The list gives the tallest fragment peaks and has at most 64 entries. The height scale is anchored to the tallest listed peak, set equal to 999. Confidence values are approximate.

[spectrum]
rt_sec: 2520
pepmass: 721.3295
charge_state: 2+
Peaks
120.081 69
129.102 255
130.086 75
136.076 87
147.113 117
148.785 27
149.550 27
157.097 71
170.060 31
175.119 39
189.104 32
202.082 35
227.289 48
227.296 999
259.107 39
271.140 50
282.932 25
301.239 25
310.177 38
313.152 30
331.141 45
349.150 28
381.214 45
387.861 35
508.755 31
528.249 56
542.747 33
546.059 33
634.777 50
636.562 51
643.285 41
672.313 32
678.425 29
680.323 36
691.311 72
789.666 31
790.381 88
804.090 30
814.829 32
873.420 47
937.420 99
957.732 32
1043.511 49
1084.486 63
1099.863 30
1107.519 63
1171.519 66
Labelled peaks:
147.11 y1
310.18 y2
381.21 y3
528.25 y4
691.31 y5
790.38 y6
937.42 y7
1084.49 y8
542.75 y8^2
1171.52 y9
643.29 y10^2
157.10 b2
271.14 b3
130.09 y1-17
873.42 y7-64
1107.52 y9-64
634.78 y10-17^2
129.10 a2
202.08 int(NS)
331.14 int(NSF-18)
349.15 int(NSF)
120.08 imm(F)
136.08 imm(Y)
Possible sequences:
1. GVNSFM[+15.9949]VYM[+15.9949]AYK (confidence 0.99)
PTMs: oxidation on M6 and oxidation on M9; Mass error: +1.9 ppm; Bonds covered: 10 of 11; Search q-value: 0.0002; Protein: Dihydropyrimidinase-related protein 3 (DPYSL3, Q14195); Organism: Homo sapiens; Neutral mass: 1440.644 Da

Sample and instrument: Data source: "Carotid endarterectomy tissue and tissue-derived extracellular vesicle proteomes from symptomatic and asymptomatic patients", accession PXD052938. The specimen is from Homo sapiens. The proteins were cleaved with trypsin. Setup: Orbitrap Exploris 480, HCD.